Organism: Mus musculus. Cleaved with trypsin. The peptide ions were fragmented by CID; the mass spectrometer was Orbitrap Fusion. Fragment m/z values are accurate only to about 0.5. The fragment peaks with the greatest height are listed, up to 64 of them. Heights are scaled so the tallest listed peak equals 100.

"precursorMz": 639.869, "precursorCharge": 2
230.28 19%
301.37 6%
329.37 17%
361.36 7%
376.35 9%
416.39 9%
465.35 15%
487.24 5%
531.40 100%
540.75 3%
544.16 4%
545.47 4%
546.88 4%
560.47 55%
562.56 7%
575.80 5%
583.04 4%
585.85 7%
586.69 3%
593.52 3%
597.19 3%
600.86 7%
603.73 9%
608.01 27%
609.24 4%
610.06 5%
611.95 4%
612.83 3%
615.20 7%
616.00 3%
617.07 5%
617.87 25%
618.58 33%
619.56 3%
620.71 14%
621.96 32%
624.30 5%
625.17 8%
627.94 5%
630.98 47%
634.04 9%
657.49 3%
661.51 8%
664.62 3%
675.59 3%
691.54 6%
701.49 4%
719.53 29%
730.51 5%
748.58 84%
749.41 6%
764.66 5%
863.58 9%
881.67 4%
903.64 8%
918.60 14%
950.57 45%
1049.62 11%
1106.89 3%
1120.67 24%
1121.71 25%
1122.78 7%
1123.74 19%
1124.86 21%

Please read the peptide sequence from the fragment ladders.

Neutral precursor mass: 1277.723 Da, from m/z 639.869 at charge 2+.

Beginning at water plus a proton (19.018), read the y ions from the C-terminus:
y1 376.35: +357.33 = K(+229.16)
y3 560.47: +184.12 = a gap that could be A + L/I, or P + S
y4 661.51: +101.04 = T
y5 748.58: +87.07 = S
y6 863.58: +115.00 = D
y7 950.57: +86.99 = S
Subtract the last y ion from the whole peptide (MH+): 328.16 = V with the terminal +229.16

b series, N-terminal end first, starting from the mass of a proton (1.007):
b1 329.37: +328.36 = V with the terminal +229.16
b2 416.39: +87.02 = S
b3 531.40: +115.01 = D
b4 618.58: +87.18 = S
b5 719.53: +100.95 = T
b7 903.64: +184.11 = a gap that could be A + L/I, or P + S
Interval from the last b ion to the full peptide (MH+ less H2O): 357.08 = K(+229.16)

The steps fix (+229.16)-VSDST[gap 184.11]K(+229.16), where a mass stands for residues that they leave open.

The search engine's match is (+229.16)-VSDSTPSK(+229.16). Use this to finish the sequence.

184.11 Da is PS, whose residues add up to 184.085.
Peptide mass: 1277.723 Da (calculated).

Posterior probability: 0.99
Marked peaks:
mz,ion
301.37,a1
329.37,b1
376.35,y1
416.39,b2
531.40,b3
560.47,y3
618.58,b4
619.56,b4 M+1
630.98,precursor-H2O²⁺
661.51,y4
691.54,a5
701.49,b5-H2O
719.53,b5
730.51,y5-H2O
748.58,y5
749.41,y5 M+1
863.58,y6
903.64,b7
950.57,y7